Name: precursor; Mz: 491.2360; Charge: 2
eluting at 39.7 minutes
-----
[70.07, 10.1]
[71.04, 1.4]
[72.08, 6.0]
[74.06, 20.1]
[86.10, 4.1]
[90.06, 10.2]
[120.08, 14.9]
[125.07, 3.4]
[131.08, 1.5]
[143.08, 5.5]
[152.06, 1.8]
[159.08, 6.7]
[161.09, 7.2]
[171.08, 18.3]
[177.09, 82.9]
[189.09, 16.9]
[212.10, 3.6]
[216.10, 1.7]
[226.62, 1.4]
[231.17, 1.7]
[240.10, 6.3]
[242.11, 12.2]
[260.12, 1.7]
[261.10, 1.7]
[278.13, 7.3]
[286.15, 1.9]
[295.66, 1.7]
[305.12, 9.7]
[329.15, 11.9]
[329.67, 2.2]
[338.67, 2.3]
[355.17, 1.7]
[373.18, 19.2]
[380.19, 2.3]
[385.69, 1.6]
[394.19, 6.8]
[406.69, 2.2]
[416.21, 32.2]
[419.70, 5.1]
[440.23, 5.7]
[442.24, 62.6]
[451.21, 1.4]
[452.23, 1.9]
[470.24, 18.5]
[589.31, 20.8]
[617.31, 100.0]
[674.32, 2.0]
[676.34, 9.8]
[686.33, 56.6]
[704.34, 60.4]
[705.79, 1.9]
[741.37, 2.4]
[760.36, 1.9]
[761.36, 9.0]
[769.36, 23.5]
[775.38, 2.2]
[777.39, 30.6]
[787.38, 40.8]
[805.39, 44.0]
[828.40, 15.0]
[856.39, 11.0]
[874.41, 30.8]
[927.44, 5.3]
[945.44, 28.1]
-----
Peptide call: RESPFSTSA
ID confidence: 99%
Mods: none | Chemical formula: C41H64N12O16 | Monoisotopic mass: 980.4563 Da | Share of listed intensity explained: 75% | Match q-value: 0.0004 | Protein's organism: Homo sapiens | Order not fixed by the main ion series: R1-E2
Identified fragments:
mz,ion
70.07,immonium P
74.06,immonium T
90.06,y1
120.08,immonium F
159.08,y2-H2O
161.09,ST-CO internal
171.08,ST-H2O internal
177.09,y2
189.09,ST internal
226.62,b4-H2O²⁺
260.12,y3-H2O
278.13,y3
286.15,b2
355.17,b3-H2O
373.18,b3
394.19,b7-H2O²⁺
442.24,a4
452.23,b4-H2O
470.24,b4
589.31,a5
617.31,b5
676.34,a6
686.33,b6-H2O
704.34,b6
777.39,a7
787.38,b7-H2O
805.39,b7
874.41,b8-H2O

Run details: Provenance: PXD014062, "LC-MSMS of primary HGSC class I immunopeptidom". Species: Homo sapiens. Sample details: material: ovarian tumor tissue; clinical group: high-grade serous ovarian carcinoma; extract: MHC class I immunoprecipitated peptides (W6/32). The workflow contained no protease digestion step. Acquired on Q Exactive HF.